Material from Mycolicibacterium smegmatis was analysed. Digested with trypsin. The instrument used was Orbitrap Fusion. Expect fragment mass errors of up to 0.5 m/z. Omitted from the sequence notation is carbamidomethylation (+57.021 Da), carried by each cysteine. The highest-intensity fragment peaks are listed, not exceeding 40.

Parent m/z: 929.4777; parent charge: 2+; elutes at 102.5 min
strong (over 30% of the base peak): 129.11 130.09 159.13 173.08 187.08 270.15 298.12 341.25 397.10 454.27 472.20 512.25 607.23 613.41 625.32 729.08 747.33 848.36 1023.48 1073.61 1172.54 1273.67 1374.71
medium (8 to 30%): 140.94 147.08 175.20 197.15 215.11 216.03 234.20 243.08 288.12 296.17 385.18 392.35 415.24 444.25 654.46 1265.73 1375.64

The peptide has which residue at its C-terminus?
K, that is, lysine.

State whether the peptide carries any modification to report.
Nope.

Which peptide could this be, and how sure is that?
GTELALTVGDLYIDYSK
Est. probability: 0.99

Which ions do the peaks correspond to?
y1-H2O: 129.11
b2-H2O: 140.94
y1: 147.08
b2: 159.13
y2: 234.20
b3-H2O: 270.15
b3: 288.12
y3: 397.10
a5: 444.25
b5-H2O: 454.27
b5: 472.20
y4: 512.25
y5: 625.32
y9: 1073.61
y10: 1172.54
y11: 1273.67

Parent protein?
Glucose-6-phosphate isomerase (pgi, A0R3N9), residues 37 to 53.

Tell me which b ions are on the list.
b2, b3 and b5.

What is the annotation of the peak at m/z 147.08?
m/z 147.08 represents y1, namely the last residue (K), charge 1+.